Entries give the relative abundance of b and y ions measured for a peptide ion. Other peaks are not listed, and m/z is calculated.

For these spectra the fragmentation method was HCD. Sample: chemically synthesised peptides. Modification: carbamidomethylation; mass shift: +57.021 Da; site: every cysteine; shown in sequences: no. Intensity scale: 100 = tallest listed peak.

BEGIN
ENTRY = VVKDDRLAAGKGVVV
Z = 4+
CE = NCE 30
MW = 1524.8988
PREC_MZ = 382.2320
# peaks
(118.086,100) (y1)
(199.144,34) (b2)
(217.155,7) (y2)
(327.239,2) (b3)
(357.201,2) (b6^2)
(362.221,5) (y11^3)
(385.228,6) (b11^3)
(404.235,5) (b12^3)
(437.258,10) (b13^3)
(442.266,15) (b4)
(443.261,5) (y13^3)
(449.261,3) (b8^2)
(484.780,5) (b9^2)
(513.291,3) (b10^2)
(542.827,46) (y11^2)
(577.338,26) (b11^2)
(600.341,4) (y12^2)
(605.849,74) (b12^2)
(655.383,17) (b13^2)
(897.515,3) (b8)
(968.552,3) (b9)
(1025.574,4) (b10)
END

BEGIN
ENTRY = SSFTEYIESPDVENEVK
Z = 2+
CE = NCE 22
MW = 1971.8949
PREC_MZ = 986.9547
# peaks
(147.113,8) (y1)
(175.071,1) (b2)
(246.181,7) (y2)
(322.140,4) (b3)
(375.224,3) (y3)
(423.187,12) (b4)
(489.267,10) (y4)
(552.230,22) (b5)
(618.309,16) (y5)
(629.812,1) (y11^2)
(711.343,2) (y12^2)
(715.293,41) (b6)
(717.378,5) (y6)
(775.865,2) (y13^2)
(826.388,7) (y14^2)
(828.377,35) (b7)
(832.405,3) (y7)
(899.923,6) (y15^2)
(929.457,95) (y8)
(943.439,1) (y16^2)
(957.420,30) (b8)
(1016.490,100) (y9)
(1044.452,24) (b9)
(1141.505,1) (b10)
(1145.532,97) (y10)
(1256.532,1) (b11)
(1258.616,50) (y11)
(1355.600,4) (b12)
(1421.679,36) (y12)
(1484.643,2) (b13)
(1550.722,8) (y13)
(1598.686,1) (b14)
(1651.770,3) (y14)
(1727.728,3) (b15)
(1826.797,3) (b16)
END

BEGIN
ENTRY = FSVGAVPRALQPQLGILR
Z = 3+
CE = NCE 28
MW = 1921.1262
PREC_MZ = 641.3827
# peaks
(175.119,1) (y1)
(235.108,18) (b2)
(288.203,1) (y2)
(334.176,1) (b3)
(391.198,2) (b4)
(398.756,12) (y7^2)
(458.309,4) (y4)
(462.235,2) (b5)
(561.303,1) (b6)
(563.822,1) (b11^2)
(571.393,4) (y5)
(676.378,1) (b13^2)
(681.422,34) (y12^2)
(699.451,1) (y6)
(730.957,17) (y13^2)
(766.475,16) (y14^2)
(794.986,100) (y15^2)
(796.504,21) (y7)
(814.457,2) (b8)
(844.520,45) (y16^2)
(888.036,19) (y17^2)
(924.562,1) (y8)
(998.578,1) (b10)
(1126.637,3) (b11)
END

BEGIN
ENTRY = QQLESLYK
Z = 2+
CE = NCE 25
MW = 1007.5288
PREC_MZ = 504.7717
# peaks
(147.113,33) (y1)
(257.124,14) (b2)
(310.176,43) (y2)
(370.208,2) (b3)
(376.713,17) (y6^2)
(423.260,22) (y3)
(440.742,2) (y7^2)
(499.251,1) (b4)
(510.292,87) (y4)
(639.335,87) (y5)
(699.367,1) (b6)
(752.419,100) (y6)
(862.430,2) (b7)
(880.477,6) (y7)
END

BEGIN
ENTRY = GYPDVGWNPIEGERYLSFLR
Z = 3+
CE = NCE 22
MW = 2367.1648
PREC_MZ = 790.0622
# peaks
(175.119,2) (y1)
(221.092,14) (b2)
(318.145,2) (b3)
(433.172,4) (b4)
(532.240,25) (b5)
(570.812,4) (y9^2)
(589.262,7) (b6)
(635.333,1) (y10^2)
(740.401,21) (y12^2)
(775.341,4) (b7)
(797.423,27) (y13^2)
(889.384,2) (b8)
(890.462,25) (y14^2)
(918.973,100) (y15^2)
(968.507,25) (y16^2)
(1026.021,16) (y17^2)
(1074.547,66) (y18^2)
END

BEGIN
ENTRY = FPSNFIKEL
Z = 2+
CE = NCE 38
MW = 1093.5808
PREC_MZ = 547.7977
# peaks
(132.102,33) (y1)
(245.128,26) (b2)
(261.145,4) (y2)
(332.160,6) (b3)
(389.239,78) (y3)
(417.729,7) (b7^2)
(446.203,100) (b4)
(474.263,16) (y8^2)
(502.324,15) (y4)
(593.272,19) (b5)
(649.392,8) (y5)
(706.356,5) (b6)
(763.435,8) (y6)
(834.451,7) (b7)
(850.467,23) (y7)
(947.520,7) (y8)
END

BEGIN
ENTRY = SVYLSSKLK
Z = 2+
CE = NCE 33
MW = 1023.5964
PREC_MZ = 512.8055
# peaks
(147.113,10) (y1)
(187.108,33) (b2)
(260.197,5) (y2)
(350.171,14) (b3)
(388.292,4) (y3)
(419.755,15) (y7^2)
(469.289,2) (y8^2)
(475.324,10) (y4)
(562.356,71) (y5)
(675.440,46) (y6)
(838.503,100) (y7)
END

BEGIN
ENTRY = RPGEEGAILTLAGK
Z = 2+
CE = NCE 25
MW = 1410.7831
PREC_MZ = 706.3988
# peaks
(147.113,45) (y1)
(204.134,100) (y2)
(254.161,23) (b2)
(275.171,82) (y3)
(388.255,31) (y4)
(462.251,14) (b9^2)
(489.303,32) (y5)
(512.775,57) (b10^2)
(569.268,13) (b5)
(569.317,21) (b11^2)
(602.387,14) (y6)
(604.835,34) (b12^2)
(633.346,13) (b13^2)
(697.326,74) (b7)
(810.410,30) (b8)
(843.530,12) (y9)
(923.495,33) (b9)
(972.572,8) (y10)
(1024.542,49) (b10)
(1137.626,70) (b11)
(1158.636,21) (y12)
(1208.663,94) (b12)
(1255.689,20) (y13)
(1265.685,39) (b13)
END

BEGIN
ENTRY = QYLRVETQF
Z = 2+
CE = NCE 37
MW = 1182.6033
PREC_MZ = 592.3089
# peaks
(166.086,100) (y1)
(292.129,8) (b2)
(294.145,7) (y2)
(405.213,8) (b3)
(509.769,4) (b8^2)
(561.314,20) (b4)
(660.383,7) (b5)
(779.405,15) (y6)
(789.425,45) (b6)
(890.473,46) (b7)
(892.489,64) (y7)
(1018.532,14) (b8)
(1055.552,21) (y8)
END

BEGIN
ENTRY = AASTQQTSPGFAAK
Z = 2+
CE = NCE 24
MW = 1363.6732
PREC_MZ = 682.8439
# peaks
(143.081,18) (b2)
(147.113,20) (y1)
(218.150,26) (y2)
(230.114,28) (b3)
(289.187,35) (y3)
(331.161,9) (b4)
(436.255,5) (y4)
(453.738,2) (y9^2)
(459.220,32) (b5)
(493.277,4) (y5)
(517.767,22) (y10^2)
(568.291,37) (y11^2)
(587.278,27) (b6)
(590.330,93) (y6)
(611.807,51) (y12^2)
(647.325,13) (y13^2)
(677.362,81) (y7)
(688.326,18) (b7)
(775.358,18) (b8)
(778.409,100) (y8)
(906.468,83) (y9)
(1034.526,27) (y10)
(1076.501,8) (b11)
(1135.574,8) (y11)
(1147.538,5) (b12)
(1218.575,7) (b13)
(1222.606,8) (y12)
END

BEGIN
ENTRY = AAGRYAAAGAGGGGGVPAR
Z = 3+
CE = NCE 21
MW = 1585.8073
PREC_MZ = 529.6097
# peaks
(143.081,3) (b2)
(172.108,4) (y3^2)
(200.103,4) (b3)
(246.156,2) (y2)
(278.664,4) (y6^2)
(307.174,8) (y7^2)
(335.685,15) (y8^2)
(343.209,95) (y3)
(364.196,43) (y9^2)
(366.693,8) (b8^2)
(395.204,52) (b9^2)
(399.714,19) (y10^2)
(428.225,25) (y11^2)
(430.722,59) (b10^2)
(442.277,14) (y4)
(459.233,68) (b11^2)
(463.744,11) (y12^2)
(487.744,47) (b12^2)
(499.299,41) (y5)
(516.255,34) (b13^2)
(544.765,16) (b14^2)
(556.320,59) (y6)
(573.276,25) (b15^2)
(590.305,9) (b6)
(613.342,73) (y7)
(622.810,25) (b16^2)
(661.342,16) (b7)
(670.363,68) (y8)
(706.855,4) (b18^2)
(722.874,7) (y17^2)
(727.385,100) (y9)
(732.379,31) (b8)
(789.400,49) (b9)
(855.443,9) (y11)
(860.437,53) (b10)
(917.459,17) (b11)
(974.480,6) (b12)
(1145.545,4) (b15)
END

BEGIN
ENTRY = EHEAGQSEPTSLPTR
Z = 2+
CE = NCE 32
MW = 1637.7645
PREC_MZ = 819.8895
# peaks
(175.119,8) (y1)
(267.109,99) (b2)
(276.167,2) (y2)
(373.219,63) (y3)
(396.151,77) (b3)
(467.188,20) (b4)
(486.303,10) (y4)
(524.210,11) (b5)
(573.336,8) (y5)
(652.269,18) (b6)
(674.383,3) (y6)
(739.301,9) (b7)
(755.368,28) (y14^2)
(771.436,100) (y7)
(868.343,17) (b8)
(900.479,25) (y8)
(987.511,63) (y9)
(1066.444,2) (b10)
(1115.569,20) (y10)
(1153.476,1) (b11)
(1172.591,68) (y11)
(1243.628,72) (y12)
(1266.560,8) (b12)
(1372.670,60) (y13)
END

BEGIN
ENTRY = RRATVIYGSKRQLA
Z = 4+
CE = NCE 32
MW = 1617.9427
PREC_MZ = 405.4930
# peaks
(157.108,5) (b2^2)
(203.139,6) (y2)
(243.151,7) (b4^2)
(292.685,35) (b5^2)
(308.200,3) (y5^2)
(349.227,100) (b6^2)
(351.716,6) (y6^2)
(378.224,2) (b10^3)
(380.227,7) (y7^2)
(430.258,33) (b11^3)
(430.759,19) (b7^2)
(459.269,34) (b8^2)
(461.759,10) (y8^2)
(472.944,35) (b12^3)
(485.294,3) (b4)
(487.299,24) (y4)
(502.785,10) (b9^2)
(510.639,11) (b13^3)
(518.301,7) (y9^2)
(566.833,5) (b10^2)
(584.363,6) (b5)
(615.394,12) (y5)
(644.883,4) (b11^2)
(697.447,3) (b6)
(702.426,8) (y6)
(759.447,16) (y7)
(922.510,7) (y8)
END

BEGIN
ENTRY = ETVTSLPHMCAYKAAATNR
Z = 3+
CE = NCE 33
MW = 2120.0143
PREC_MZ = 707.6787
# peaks
(175.119,7) (y1)
(231.098,11) (b2)
(289.162,1) (y2)
(330.166,2) (b3)
(366.212,1) (y7^2)
(390.210,3) (y3)
(431.214,2) (b4)
(461.247,5) (y4)
(532.284,11) (y5)
(563.277,3) (y10^2)
(603.321,23) (y6)
(628.797,11) (y11^2)
(697.327,23) (y12^2)
(731.416,8) (y7)
(745.853,100) (y13^2)
(802.395,9) (y14^2)
(845.911,19) (y15^2)
(894.479,7) (y8)
(896.435,31) (y16^2)
(945.969,11) (y17^2)
(965.516,7) (y9)
(1125.547,13) (y10)
(1256.587,13) (y11)
(1393.646,2) (y12)
(1490.699,3) (y13)
END